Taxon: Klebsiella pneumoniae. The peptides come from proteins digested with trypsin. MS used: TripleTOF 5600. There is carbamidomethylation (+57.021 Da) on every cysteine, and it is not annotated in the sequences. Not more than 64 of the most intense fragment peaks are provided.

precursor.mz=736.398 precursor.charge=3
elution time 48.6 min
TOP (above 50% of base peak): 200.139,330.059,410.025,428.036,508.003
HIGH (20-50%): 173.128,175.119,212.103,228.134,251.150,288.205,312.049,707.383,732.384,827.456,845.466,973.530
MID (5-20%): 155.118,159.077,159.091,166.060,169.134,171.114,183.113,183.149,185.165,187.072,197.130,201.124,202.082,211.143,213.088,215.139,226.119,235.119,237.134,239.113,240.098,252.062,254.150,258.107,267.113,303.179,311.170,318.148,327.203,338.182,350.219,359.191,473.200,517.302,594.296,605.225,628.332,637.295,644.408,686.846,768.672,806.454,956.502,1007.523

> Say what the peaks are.
y4 (517.302) | y6 (732.384) | y7 (845.466) | y8 (973.530) | b2 (201.124) | b3 (338.182) | b5 (594.296) | b6 (707.383) | b7 (806.454) | b9 (1007.523) | y5-NH3 (628.332) | y7-H2O (827.456) | y8-NH3 (956.502) | b2-H2O (183.113) | a2 (173.128) | int. SQQE (473.200)

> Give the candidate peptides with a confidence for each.
* SLHQQLVSNVQQISQQEIK | firm, 99%

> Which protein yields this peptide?
Lipoprotein (FME62_13210, A0A332QBW0), residues 53 to 71.

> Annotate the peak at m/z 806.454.
mz=806.454; ion=b7; description=the first 7 residues (SLHQQLV), charge 1+